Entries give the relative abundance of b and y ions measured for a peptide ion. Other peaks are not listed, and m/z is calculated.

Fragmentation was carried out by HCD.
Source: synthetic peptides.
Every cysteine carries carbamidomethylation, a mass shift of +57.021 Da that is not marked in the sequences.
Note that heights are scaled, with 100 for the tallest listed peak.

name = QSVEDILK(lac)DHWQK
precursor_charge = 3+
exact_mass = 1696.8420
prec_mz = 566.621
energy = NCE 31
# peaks
147.113  100 y1
216.098  23 b2
275.171  14 y2
299.658  6 y4^2
357.172  17 y5^2
444.209  4 b4
457.230  54 y6^2
461.251  19 y3
493.264  9 b8^2
513.772  59 y7^2
570.314  26 y8^2
598.310  30 y4
627.828  46 y9^2
672.320  3 b6
692.349  47 y10^2
712.346  5 b11^2
713.337  77 y5
741.883  12 y11^2
785.399  31 y12^2
785.404  31 b7
913.453  66 y6
1026.537  57 y7
1139.621  11 y8
1237.606  3 b10
$$$$

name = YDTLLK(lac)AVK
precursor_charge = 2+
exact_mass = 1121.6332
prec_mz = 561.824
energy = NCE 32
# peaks
147.113  69 y1
246.181  19 y2
279.098  100 b2
317.218  51 y3
372.255  7 y6^2
380.145  31 b3
480.292  79 y8^2
517.334  70 y4
606.313  2 b5
630.419  85 y5
743.503  49 y6
844.550  95 y7
959.577  53 y8
$$$$

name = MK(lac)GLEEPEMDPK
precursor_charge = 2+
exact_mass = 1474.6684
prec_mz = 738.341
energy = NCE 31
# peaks
147.113  9 y1
244.166  100 y2
332.164  59 b2
359.193  7 y3
389.185  50 b3
490.233  10 y4
502.269  9 b4
544.252  1 y9^2
559.249  1 b9^2
619.276  3 y5
631.312  3 b5
672.821  4 y11^2
716.328  36 y6
760.355  4 b6
845.371  15 y7
974.414  27 y8
986.450  2 b8
1087.498  9 y9
1144.519  58 y10
1232.517  1 b10
1344.635  3 y11
$$$$

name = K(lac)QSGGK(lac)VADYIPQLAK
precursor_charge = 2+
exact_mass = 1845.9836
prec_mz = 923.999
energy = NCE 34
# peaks
147.113  50 y1
218.150  79 y2
329.182  79 b2
331.234  38 y3
416.214  12 b3
474.263  4 y8^2
530.257  11 b5
556.345  100 y5
669.429  5 y6
730.373  5 b6
815.428  8 b14^2
832.493  6 y7
1015.505  15 b9
1018.557  18 y9
1117.625  14 y10
1431.784  7 y13
1516.764  89 b13
1518.816  13 y14
1629.848  17 b14
1700.885  8 b15
$$$$

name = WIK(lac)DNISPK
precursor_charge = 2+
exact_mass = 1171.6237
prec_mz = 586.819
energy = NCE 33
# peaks
147.113  16 y1
244.166  53 y2
300.171  6 b2
331.198  36 y3
437.237  4 y7^2
444.282  5 y4
493.779  6 y8^2
500.287  5 b3
558.325  15 y5
673.352  25 y6
729.357  1 b5
873.468  100 y7
986.552  35 y8
$$$$

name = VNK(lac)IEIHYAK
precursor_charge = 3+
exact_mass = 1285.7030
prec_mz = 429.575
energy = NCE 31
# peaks
147.113  100 y1
207.621  1 b3^2
214.119  7 b2
218.150  39 y2
259.640  10 y4^2
380.703  15 y6^2
381.213  54 y3
414.235  34 b3
437.245  14 y7^2
518.272  23 y4
527.319  24 b4
535.287  5 b8^2
537.303  43 y8^2
631.356  21 y5
656.361  3 b5
760.399  59 y6
873.483  39 y7
$$$$